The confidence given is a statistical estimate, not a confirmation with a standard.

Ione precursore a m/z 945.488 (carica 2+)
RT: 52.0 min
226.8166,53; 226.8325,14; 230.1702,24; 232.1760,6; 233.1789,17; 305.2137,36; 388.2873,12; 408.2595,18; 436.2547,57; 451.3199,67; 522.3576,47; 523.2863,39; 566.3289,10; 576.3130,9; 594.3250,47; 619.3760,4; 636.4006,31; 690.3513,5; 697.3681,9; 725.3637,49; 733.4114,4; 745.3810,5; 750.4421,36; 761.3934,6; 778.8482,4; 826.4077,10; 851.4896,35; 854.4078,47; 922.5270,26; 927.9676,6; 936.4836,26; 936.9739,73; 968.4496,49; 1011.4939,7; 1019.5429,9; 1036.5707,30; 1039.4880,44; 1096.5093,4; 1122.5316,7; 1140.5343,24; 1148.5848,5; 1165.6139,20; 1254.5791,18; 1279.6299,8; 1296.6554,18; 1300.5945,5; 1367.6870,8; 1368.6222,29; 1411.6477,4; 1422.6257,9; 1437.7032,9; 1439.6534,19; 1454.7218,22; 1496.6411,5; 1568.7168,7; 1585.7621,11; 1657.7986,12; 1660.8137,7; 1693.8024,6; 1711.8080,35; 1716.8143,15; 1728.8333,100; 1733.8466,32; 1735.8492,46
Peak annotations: 451.32 y1 +K[TMTpro], 522.36 y2 +A, 636.40 y3 +N, 750.44 y4 +N, 851.49 y5 +T, 922.53 y6 +A, 1036.57 y7 +N, 1165.61 y8 +E, 1296.66 y9 +M, 1367.69 y10 +A, 1454.72 y11 +S, 436.25 b1 +[TMTpro]-M, 523.29 b2 +S, 594.33 b3 +A, 725.36 b4 +M, 854.41 b5 +E, 968.45 b6 +N, 1039.49 b7 +A, 1140.53 b8 +T, 1254.58 b9 +N, 1368.62 b10 +N, 1439.65 b11 +A, 619.38 y3-NH3, 733.41 y4-NH3, 1019.54 y7-NH3, 1148.58 y8-NH3, 1279.63 y9-NH3, 1437.70 y11-NH3, 576.31 b3-H2O, 1122.53 b8-H2O, 1422.63 b11-NH3, 408.26 a1, 566.33 a3, 697.37 a4, 826.41 a5, 1011.49 a7, 936.48 prec-H2O++, 936.97 prec-NH3++, 305.21 tag ion
Sequence: [TMTpro]-MSAMENATNNAK[TMTpro]
Confidence: firm, 99%
Chemical formula: C65[13C]14H134N18[15N]4O26S2; Explained intensity: 70%; Bonds covered: 11 of 11; Organism: Bdellovibrio bacteriovorus; Observed mass: 1888.961 Da

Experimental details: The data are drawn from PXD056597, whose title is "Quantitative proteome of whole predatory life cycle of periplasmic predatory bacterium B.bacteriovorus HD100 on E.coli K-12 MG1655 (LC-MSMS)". Sample origin: Bdellovibrio bacteriovorus HD100. The sample: strain: HD100 and K-12 MG1655; material: cell pellet; genotype: wild type; medium: Ca/HEPES buffer. Protein cleavage by trypsin. The mass spectrometer used for acquisition was Orbitrap Fusion Lumos.